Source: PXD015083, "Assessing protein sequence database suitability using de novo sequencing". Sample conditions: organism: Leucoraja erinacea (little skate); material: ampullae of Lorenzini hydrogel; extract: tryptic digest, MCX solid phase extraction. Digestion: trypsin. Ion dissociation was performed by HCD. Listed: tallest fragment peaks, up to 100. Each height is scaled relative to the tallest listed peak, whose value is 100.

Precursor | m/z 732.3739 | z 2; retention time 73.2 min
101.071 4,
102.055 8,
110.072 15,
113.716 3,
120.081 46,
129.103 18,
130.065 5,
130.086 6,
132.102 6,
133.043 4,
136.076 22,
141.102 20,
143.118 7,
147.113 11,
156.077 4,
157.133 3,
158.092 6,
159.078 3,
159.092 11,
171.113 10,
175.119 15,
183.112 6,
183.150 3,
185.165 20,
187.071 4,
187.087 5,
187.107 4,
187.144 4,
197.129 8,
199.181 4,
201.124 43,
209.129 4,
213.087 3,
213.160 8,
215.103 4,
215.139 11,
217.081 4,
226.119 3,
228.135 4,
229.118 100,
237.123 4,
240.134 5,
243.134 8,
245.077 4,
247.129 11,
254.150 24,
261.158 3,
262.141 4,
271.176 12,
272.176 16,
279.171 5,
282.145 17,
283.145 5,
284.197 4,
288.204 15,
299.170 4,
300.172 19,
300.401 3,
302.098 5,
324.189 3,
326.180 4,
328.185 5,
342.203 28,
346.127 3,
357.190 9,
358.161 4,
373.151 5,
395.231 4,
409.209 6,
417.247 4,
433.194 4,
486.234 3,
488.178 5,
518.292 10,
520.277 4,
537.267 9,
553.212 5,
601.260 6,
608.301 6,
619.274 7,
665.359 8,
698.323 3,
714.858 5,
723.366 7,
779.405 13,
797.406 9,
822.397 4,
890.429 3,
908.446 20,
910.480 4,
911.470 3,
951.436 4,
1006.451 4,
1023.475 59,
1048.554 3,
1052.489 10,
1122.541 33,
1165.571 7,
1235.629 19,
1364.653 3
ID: no reliable match